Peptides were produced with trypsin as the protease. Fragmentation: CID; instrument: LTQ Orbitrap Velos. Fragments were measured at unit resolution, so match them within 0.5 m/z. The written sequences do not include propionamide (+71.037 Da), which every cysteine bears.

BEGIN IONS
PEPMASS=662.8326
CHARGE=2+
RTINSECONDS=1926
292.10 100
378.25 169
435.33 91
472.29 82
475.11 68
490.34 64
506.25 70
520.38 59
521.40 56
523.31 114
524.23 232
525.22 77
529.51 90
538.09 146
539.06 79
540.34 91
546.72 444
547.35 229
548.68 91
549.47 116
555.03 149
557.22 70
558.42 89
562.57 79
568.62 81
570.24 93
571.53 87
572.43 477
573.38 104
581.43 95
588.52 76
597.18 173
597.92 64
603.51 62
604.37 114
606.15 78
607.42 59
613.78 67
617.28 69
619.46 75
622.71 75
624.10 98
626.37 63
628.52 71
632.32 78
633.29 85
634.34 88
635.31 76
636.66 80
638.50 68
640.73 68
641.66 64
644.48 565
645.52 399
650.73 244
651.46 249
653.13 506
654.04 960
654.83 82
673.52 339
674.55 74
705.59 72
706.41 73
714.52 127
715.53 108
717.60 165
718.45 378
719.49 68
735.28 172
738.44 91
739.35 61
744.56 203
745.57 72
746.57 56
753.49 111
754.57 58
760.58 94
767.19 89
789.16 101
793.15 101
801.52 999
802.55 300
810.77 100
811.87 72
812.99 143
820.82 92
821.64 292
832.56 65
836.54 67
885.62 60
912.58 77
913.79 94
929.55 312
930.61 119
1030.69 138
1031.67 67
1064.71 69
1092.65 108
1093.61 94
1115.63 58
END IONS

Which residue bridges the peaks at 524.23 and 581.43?
A residue mass of 57.02, that of glycine (G), matches the observed gap of 57.20.

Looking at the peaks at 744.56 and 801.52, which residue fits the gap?
Observed 56.96, residue mass 57.02, matched to glycine (G).

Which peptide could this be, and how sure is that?
  MTYQGATPLTGGK (confidence 0.99)

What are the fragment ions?
378.25 b3-H2O, 506.25 b4-H2O, 524.23 b4, 525.22 b4 iso1, 546.72 y11^2, 572.43 y6, 573.38 y6 iso1, 581.43 b5, 634.34 b6-H2O, 654.04 prec-H2O^2, 673.52 y7, 674.55 y7 iso1, 744.56 y8, 745.57 y8 iso1, 753.49 b7, 754.57 b7 iso1, 801.52 y9, 802.55 y9 iso1, 912.58 y10-NH3, 929.55 y10, 930.61 y10 iso1, 1064.71 b10, 1092.65 y11, 1093.61 y11 iso1

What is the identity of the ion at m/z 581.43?
It is b5 at m/z 581.43: the first 5 residues (MTYQG), charge 1+.